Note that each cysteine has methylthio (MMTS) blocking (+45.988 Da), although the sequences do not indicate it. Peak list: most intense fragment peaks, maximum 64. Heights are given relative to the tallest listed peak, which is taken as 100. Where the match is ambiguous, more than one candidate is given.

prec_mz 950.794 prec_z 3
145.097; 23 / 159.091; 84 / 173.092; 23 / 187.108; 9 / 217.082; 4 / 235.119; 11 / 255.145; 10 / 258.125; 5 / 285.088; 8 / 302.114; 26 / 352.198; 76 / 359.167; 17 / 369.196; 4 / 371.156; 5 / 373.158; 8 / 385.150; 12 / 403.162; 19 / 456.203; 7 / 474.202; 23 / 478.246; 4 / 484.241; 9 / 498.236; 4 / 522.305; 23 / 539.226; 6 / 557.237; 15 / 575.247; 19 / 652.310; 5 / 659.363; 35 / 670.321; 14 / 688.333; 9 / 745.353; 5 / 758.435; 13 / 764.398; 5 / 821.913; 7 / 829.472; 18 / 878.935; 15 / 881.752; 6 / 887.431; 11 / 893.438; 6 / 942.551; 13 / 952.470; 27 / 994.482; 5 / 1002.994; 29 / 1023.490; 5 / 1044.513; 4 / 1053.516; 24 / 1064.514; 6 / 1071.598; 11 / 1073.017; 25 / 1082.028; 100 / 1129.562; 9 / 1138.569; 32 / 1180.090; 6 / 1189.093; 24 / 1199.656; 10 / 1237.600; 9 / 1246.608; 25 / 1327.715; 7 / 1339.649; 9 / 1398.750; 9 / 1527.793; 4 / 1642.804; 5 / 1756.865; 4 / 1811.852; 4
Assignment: TAWDTLGTTFNDEAQQQ(deam)LAVHGLPHV
Est. probability: 0.95
Also possible: TAWDTLGTTFNDEAQQ(deam)QLAVHGLPHV (0.05)
Modified residues: deamidation on Q17 | Theoretical neutral mass: 2849.3620 Da | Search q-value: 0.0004 | From protein: GLOBIN domain-containing protein (HPBE_LOCUS7986, A0A183FL83) | Residues: 123-148 | Organism: Heligmosomoides polygyrus | Precursor neutral mass: 2849.360 Da
Explained peaks, assuming the first: y20^2 = 1082.028, Imm-W = 159.091, y3 = 352.198, y6 = 659.363, y21^2 = 1138.569, y18^2 = 1002.994, y17^2 = 952.470, int. WD = 302.114, y20-H2O^2 = 1073.017, y23^2 = 1246.608, y19^2 = 1053.516, y22^2 = 1189.093, b2 = 173.092, y5 = 522.305, b4 = 474.202, a2 = 145.097, b5 = 575.247, int. WDT = 403.162, y8 = 829.472, y16^2 = 878.935, b5-H2O = 557.237, b6-H2O = 670.321, y7 = 758.435, y9 = 942.551, int. WDT-H2O = 385.150, int. PH = 235.119, y10 = 1071.598, y2 = 255.145, y11 = 1199.656, b6 = 688.333, y21-H2O^2 = 1129.562, y24^2 = 1339.649, y23-H2O^2 = 1237.600, y13 = 1398.750, y12 = 1327.715, y15^2 = 821.913, y24^3 = 893.438, y22-H2O^2 = 1180.090, y18-NH3^2 = 994.482, int. AW = 258.125, b7 = 745.353, y14^2 = 764.398, y19-H2O^2 = 1044.513, y14 = 1527.793, y16 = 1756.865, int. DT = 217.082

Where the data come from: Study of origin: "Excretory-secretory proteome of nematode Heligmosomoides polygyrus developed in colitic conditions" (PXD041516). The sample was prepared from Heligmosomoides polygyrus bakeri. Sample details: material: excretory-secretory products; time: L4 stage (6 days post infection). Protein digestion was performed with trypsin. MS/MS acquired on LTQ Orbitrap Elite.